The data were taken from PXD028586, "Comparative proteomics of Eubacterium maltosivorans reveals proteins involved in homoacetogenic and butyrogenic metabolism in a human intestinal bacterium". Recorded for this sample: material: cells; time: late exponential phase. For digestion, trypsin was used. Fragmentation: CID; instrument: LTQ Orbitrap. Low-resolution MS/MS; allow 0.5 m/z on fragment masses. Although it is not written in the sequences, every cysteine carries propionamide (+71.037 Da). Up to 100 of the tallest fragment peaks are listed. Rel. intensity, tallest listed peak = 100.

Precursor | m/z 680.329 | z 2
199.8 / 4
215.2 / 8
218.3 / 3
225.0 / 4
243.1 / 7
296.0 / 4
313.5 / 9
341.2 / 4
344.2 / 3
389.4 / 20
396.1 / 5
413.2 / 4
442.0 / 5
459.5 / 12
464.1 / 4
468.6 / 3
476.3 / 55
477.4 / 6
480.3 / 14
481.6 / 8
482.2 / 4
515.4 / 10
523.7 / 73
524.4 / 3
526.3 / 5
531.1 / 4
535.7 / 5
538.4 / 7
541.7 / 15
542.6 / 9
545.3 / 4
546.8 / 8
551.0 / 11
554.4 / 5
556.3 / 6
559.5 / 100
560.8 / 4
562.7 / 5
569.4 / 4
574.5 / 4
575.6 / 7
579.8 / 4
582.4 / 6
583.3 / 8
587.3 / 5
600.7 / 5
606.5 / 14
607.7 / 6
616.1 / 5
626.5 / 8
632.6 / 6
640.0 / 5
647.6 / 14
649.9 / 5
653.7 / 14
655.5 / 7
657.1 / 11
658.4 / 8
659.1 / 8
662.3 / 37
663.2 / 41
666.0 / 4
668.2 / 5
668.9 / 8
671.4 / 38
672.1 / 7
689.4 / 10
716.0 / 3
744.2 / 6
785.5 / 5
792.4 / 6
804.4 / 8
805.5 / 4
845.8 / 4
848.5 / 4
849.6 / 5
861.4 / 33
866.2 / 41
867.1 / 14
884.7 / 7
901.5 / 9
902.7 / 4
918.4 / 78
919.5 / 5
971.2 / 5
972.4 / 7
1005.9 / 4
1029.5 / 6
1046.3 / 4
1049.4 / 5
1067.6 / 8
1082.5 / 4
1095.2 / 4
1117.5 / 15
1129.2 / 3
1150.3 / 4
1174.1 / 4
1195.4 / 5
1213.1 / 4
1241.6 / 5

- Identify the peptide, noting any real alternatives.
  EIAQGGDNVSGGQK
How sure: 99%

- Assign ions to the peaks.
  {"y4": 389.4, "y5 +S": 476.3, "y7 +NV": 689.4, "y8 +D": 804.4, "y9 +G": 861.4, "y10 +G": 918.4, "y11^2 +Q": 523.7, "y12 +A": 1117.5, "y12^2": 559.5, "b2 +EI": 243.1, "b6": 556.3, "b8 +DN": 785.5, "y10-17": 901.5, "y11-17": 1029.5, "b5-17": 482.2, "b6-18": 538.4, "b12-18": 1067.6, "a2": 215.2, "y5 13C": 477.4, "y8 13C": 805.5, "y10-17 13C": 902.7, "y10 13C": 919.5}

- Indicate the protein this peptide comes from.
  ABC transporter ATP-binding protein (CPZ25_019380, A0A4P9CCM3), residues 630 to 643.

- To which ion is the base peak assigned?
  The ion observed at m/z 559.5 is y12^2. It represents the last 12 residues (AQGGDNVSGGQK), charge 2+.